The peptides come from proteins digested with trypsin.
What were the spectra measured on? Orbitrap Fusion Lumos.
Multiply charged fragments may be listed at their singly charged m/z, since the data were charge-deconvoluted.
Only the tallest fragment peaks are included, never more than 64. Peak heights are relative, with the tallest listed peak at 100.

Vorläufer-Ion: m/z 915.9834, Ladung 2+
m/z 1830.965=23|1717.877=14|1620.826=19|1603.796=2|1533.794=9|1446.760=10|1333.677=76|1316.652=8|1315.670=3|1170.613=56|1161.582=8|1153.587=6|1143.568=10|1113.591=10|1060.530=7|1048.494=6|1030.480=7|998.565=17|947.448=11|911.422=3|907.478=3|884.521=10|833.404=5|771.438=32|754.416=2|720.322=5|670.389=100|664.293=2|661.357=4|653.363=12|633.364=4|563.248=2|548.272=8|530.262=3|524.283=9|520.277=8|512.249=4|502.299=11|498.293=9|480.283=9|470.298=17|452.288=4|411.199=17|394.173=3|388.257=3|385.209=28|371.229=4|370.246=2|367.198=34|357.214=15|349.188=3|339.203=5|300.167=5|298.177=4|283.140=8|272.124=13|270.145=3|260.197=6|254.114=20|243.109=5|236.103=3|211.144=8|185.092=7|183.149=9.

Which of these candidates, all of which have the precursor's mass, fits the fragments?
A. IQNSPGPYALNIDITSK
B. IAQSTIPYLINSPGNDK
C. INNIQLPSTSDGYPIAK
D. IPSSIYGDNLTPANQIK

Selected: D, IPSSIYGDNLTPANQIK. Matching b and y ions: 1 for A, 2 for B, 1 for C and 23 for D.

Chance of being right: 99%
Assigned peaks:
y2	260.197
y3	388.257
y4	502.299
y6	670.389
y7	771.438
y8	884.521
y9	998.565
y10	1113.591
y11	1170.613
y12	1333.677
y13	1446.760
y14	1533.794
y15	1620.826
y16	1717.877
b2	211.144
b3	298.177
b4	385.209
b5	498.293
b6	661.357
b8	833.404
b9	947.448
b10	1060.530
b11	1161.582
y3-H2O	370.246
y3-NH3	371.229
y6-NH3	653.363
y7-NH3	754.416
y11-NH3	1153.587
y12-H2O	1315.670
y12-NH3	1316.652
y15-NH3	1603.796
b4-H2O	367.198
b5-H2O	480.283
b11-H2O	1143.568
a2	183.149
a4	357.214
a5	470.298
a6	633.364
precursor-NH3++	907.478
precursor	1830.965
internal PS	185.092
internal NQ	243.109
internal PSS-H2O	254.114
internal TPA	270.145
internal PSS	272.124
internal PAN	283.140
internal PANQ	411.199
internal PANQI	524.283
internal PSSIY	548.272